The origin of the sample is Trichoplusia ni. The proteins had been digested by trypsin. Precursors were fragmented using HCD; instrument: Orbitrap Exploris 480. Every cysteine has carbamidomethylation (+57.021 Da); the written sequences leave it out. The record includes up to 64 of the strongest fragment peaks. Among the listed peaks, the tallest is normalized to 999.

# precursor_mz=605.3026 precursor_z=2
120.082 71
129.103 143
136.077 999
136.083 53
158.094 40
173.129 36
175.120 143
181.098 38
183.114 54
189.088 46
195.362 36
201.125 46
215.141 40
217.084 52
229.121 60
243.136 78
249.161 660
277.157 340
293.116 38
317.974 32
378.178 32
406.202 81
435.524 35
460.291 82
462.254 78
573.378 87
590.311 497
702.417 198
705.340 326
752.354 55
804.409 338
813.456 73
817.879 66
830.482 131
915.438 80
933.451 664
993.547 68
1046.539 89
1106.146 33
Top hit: YLEVDGAGMVR
P(correct): 99%
Theoretical neutral mass: 1208.5860 Da; Intensity explained: 76%; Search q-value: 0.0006; Protein: Uncharacterized protein LOC113501534 (LOC113501534, A0A7E5WCY4); Position in protein: 73-83; Organism: Trichoplusia ni; Residues the ladder does not order: G6-A7, G8-V10
Explained peaks:
120.082 71 ?
129.103 143 ?
136.077 999 immonium Y
136.083 53 ?
158.094 40 y1-NH3
173.129 36 ?
175.120 143 y1
181.098 38 ?
183.114 54 ?
189.088 46 ?
195.362 36 ?
201.125 46 internal EV-CO
215.141 40 internal LE-CO
217.084 52 ?
229.121 60 internal EV
243.136 78 internal LE
249.161 660 a2
277.157 340 b2
293.116 38 ?
317.974 32 ?
378.178 32 ?
406.202 81 b3
435.524 35 ?
460.291 82 ?
462.254 78 y4
573.378 87 ?
590.311 497 y6
702.417 198 ?
705.340 326 y7
752.354 55 ?
804.409 338 y8
813.456 73 ?
817.879 66 ?
830.482 131 ?
915.438 80 y9-H2O
933.451 664 y9
993.547 68 ?
1046.539 89 y10
1106.146 33 ?